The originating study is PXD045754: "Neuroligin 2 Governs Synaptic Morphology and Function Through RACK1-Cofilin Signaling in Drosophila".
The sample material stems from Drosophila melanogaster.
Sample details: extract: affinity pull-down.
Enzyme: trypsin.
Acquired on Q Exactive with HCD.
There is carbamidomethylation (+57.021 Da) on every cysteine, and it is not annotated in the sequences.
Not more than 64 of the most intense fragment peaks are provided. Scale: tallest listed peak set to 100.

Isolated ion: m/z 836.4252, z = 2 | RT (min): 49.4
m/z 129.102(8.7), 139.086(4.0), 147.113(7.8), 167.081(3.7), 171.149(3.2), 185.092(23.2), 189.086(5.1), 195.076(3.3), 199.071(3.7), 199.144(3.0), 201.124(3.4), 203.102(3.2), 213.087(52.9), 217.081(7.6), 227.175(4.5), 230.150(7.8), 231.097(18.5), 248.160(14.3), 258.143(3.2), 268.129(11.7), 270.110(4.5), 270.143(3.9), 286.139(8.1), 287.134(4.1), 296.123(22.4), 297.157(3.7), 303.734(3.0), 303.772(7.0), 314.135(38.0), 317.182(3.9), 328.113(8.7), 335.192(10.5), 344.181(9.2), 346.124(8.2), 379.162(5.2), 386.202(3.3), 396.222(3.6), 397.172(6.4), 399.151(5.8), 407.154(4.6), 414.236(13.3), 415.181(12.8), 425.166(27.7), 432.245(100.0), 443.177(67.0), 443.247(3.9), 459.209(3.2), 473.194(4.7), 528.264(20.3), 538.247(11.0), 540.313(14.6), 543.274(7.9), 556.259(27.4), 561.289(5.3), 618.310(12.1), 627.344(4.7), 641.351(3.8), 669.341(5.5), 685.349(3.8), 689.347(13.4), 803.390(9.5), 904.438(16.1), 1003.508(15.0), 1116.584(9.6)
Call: PDTEIIVTNAGEPSTK 99%
Mods: none | Theoretical neutral mass: 1670.8363 Da | Share of listed intensity explained: 86% | Cleavages seen: 14 of 15 | Protein match: BcDNA.GH08860 (Tps1, Q9Y119) | Species: Drosophila melanogaster | Neutral mass: 1670.836 Da
Fragment assignments:
129.102: y1-H2O
147.113: y1
185.092: a2
189.086: int. ST
195.076: b2-H2O
199.071: int. DT-H2O
201.124: int. VT
203.102: int. TE-CO
213.087: b2
217.081: int. DT
227.175: int. II
230.150: y2-H2O
231.097: int. TE
248.160: y2
286.139: a3
287.134: int. TNA
296.123: b3-H2O
314.135: b3
317.182: y3-H2O
328.113: int. DTE-H2O
335.192: y3
344.181: int. TEI
346.124: int. DTE
386.202: int. VTNA
414.236: y4-H2O
415.181: a4
425.166: b4-H2O
432.245: y4
443.177: b4
459.209: int. DTEI
528.264: a5
538.247: b5-H2O
543.274: y5-H2O
556.259: b5
561.289: y5
618.310: y6
641.351: a6
669.341: b6
689.347: y7
803.390: y8
904.438: y9
1003.508: y10
1116.584: y11